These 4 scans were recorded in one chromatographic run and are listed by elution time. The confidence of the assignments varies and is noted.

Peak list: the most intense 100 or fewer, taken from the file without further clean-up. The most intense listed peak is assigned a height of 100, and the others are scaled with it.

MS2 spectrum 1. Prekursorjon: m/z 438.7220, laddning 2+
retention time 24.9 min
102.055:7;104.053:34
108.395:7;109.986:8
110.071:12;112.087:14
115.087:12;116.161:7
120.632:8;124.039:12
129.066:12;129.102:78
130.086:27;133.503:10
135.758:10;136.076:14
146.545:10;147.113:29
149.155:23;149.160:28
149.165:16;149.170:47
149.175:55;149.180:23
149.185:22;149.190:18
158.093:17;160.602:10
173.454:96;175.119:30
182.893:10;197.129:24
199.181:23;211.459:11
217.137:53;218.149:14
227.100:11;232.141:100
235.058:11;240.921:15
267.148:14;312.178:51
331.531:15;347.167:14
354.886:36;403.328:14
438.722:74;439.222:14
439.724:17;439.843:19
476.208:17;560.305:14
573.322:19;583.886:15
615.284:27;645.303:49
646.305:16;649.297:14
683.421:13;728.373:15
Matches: {"MLREDGR": 0.35, "MIREDGR": 0.35}
Precursor neutral mass: 875.429 Da
Matched peaks under the best match:
y2: 232.141
precursor 2+: 438.722
a2: 217.137
b5: 645.303
imm(M): 104.053
y1: 175.119
y5-NH3: 615.284
y1-NH3: 158.093
y4: 476.208
b5 13C: 646.305
y6-NH3: 728.373
precursor 2+ 13C: 439.222
imm(R-NH3): 112.087
y3: 347.167
imm(E): 102.055

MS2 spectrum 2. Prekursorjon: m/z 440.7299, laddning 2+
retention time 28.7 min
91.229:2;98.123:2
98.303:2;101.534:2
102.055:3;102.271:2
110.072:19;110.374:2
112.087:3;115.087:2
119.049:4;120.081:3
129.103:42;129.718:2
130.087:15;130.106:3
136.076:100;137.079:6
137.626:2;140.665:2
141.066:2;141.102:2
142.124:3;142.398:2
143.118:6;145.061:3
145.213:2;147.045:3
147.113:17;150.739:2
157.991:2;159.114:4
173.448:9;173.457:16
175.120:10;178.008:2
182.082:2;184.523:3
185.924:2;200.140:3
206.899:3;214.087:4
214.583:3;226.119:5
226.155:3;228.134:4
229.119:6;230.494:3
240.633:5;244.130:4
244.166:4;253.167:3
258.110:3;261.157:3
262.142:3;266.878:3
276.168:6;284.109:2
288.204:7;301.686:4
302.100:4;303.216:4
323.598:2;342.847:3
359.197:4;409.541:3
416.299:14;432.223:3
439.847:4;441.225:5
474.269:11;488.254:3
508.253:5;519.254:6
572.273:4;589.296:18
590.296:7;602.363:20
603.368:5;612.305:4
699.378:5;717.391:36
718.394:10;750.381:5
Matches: not identified
Precursor neutral mass: 879.445 Da

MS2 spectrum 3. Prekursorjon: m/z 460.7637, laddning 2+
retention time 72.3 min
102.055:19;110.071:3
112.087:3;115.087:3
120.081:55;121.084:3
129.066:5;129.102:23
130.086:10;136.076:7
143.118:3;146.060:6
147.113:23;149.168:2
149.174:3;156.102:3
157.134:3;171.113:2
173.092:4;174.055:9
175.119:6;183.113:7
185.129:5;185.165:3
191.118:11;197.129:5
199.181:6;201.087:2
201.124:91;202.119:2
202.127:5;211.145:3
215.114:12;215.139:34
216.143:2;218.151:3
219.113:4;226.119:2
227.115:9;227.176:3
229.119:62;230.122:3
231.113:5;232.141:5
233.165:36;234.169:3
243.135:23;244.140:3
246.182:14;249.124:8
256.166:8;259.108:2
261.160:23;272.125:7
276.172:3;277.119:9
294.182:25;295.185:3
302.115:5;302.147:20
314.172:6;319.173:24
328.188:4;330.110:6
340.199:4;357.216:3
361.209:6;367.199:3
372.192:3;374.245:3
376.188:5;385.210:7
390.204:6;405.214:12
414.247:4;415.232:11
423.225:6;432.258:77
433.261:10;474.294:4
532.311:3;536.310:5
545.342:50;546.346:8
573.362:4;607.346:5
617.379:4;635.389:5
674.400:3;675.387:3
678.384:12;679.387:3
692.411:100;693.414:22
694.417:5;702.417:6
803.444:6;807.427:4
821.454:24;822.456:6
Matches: {"VEFIISRG": 0.95}
Monoisotopic mass: 919.5127 Da | Cleavages seen: 6 of 7 | Taxon: Fusobacterium nucleatum | Precursor neutral mass: 919.513 Da
Matched peaks:
y6: 692.411
a2: 201.124
y4: 432.258
b2: 229.119
imm(F): 120.081
y5: 545.342
internal-FI-CO: 233.165
y7: 821.454
y3: 319.173
internal-FI: 261.160
y6 13C: 693.414
y3-NH3: 302.147
imm(E): 102.055
y2-NH3: 215.114
y4-NH3: 415.232
y4 13C: 433.261
internal-EF: 277.119
internal-EF-CO: 249.124
y5 13C: 546.346
internal-II-CO: 199.181
y7 13C: 822.456
y7-H2O: 803.444
internal-EFI: 390.204
b3: 376.188
y2: 232.141
a2 13C: 202.127
y6 13C2: 694.417
y4-H2O: 414.247
y6-H2O: 674.400
y6-NH3: 675.387
b2 13C: 230.122
internal-II: 227.176
internal-FI-CO 13C: 234.169
imm(F) 13C: 121.084
internal-FII: 374.245
imm(R-NH3): 112.087
internal-EFI-H2O: 372.192
internal-SR: 244.140
internal-EF-H2O: 259.108

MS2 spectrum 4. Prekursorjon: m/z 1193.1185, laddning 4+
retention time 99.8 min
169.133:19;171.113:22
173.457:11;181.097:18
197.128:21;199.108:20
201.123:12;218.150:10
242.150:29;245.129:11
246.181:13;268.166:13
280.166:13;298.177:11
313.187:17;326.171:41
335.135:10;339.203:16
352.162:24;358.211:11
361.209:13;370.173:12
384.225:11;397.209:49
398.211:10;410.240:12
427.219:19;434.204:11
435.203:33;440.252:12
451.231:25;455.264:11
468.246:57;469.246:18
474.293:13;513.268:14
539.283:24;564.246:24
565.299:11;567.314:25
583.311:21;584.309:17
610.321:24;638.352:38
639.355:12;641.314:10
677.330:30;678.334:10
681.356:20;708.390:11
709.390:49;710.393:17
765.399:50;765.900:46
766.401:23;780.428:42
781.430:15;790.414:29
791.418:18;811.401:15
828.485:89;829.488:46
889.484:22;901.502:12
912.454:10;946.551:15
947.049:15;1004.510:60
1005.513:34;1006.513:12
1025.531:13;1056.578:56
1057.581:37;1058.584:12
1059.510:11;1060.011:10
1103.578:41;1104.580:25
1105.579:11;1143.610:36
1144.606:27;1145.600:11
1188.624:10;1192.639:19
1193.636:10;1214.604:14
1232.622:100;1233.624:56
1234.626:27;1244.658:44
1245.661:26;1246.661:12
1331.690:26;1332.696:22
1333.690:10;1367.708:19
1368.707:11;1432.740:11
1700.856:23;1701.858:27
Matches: no peptide assigned
Precursor neutral mass: 4768.445 Da

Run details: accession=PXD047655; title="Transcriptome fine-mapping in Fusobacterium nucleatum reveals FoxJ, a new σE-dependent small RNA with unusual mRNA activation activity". Sample: Fusobacterium nucleatum subsp. nucleatum ATCC 23726. Conditions of this sample: strain: ATCC 23726; material: cells; genome: NZ_CP028109.1. Peptides were generated by digestion with trypsin. Mass spectrometer: Orbitrap Fusion. Fragmentation method: HCD.